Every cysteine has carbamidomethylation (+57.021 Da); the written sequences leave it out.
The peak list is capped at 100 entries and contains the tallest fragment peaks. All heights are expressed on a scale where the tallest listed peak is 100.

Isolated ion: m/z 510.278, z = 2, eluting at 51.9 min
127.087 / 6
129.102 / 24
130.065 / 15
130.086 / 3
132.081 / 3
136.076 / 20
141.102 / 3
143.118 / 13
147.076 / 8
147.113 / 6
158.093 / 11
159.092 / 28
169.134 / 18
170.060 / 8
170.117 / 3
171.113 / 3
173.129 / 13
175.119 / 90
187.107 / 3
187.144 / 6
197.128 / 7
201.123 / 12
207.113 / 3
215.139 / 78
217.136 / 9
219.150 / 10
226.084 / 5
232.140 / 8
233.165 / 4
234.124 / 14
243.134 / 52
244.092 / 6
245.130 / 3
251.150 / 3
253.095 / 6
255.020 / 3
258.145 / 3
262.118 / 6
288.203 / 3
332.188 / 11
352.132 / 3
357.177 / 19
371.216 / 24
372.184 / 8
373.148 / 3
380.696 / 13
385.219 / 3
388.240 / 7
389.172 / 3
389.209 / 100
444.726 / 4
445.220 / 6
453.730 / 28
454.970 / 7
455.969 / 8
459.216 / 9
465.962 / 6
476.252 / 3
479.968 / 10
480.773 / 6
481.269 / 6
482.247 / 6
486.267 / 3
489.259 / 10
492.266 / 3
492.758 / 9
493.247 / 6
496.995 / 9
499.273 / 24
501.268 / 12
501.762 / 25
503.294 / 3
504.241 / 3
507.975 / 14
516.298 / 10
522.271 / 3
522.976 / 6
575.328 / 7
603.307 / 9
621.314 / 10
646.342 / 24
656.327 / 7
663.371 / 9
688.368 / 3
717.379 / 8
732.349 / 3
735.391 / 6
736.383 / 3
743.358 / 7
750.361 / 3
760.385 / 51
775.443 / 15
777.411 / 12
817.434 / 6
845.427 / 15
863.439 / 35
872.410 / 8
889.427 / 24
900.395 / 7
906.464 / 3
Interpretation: LENFQGRR - 0.99
Modified residues: none | Elemental formula: C43H70N16O13 | Intensity explained: 57% | Bonds covered: 6 of 7 | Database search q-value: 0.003 | Protein: Beta-crystallin B1 (CRYBB1, P53674) | Stretches of unproven order: G6-R7
Assignments:
- y1-NH3, 158.093
- y1, 175.119
- a2, 215.139
- int. EN-H2O, 226.084
- int. NF-CO, 234.124
- b2, 243.134
- int. EN, 244.092
- int. NF, 262.118
- y5++, 332.188
- b3, 357.177
- y3-NH3, 371.216
- y6-NH3++, 380.696
- y3, 388.240
- y6++, 389.209
- y7-H2O++, 444.726
- y7-NH3++, 445.220
- y7++, 453.730
- a4, 476.252
- int. FQGR, 489.259
- y4-NH3, 499.273
- prec-H2O++, 501.268
- prec-NH3++, 501.762
- b4, 504.241
- y4, 516.298
- y5-NH3, 646.342
- y5, 663.371
- y6-NH3, 760.385
- y6, 777.411
- a7, 817.434
- b7, 845.427
- y7-NH3, 889.427

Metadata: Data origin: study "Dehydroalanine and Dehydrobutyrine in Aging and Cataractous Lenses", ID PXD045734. Taxonomy: Homo sapiens. Cleaved with trypsin. Instrument used: Q Exactive. Fragmentation used: HCD.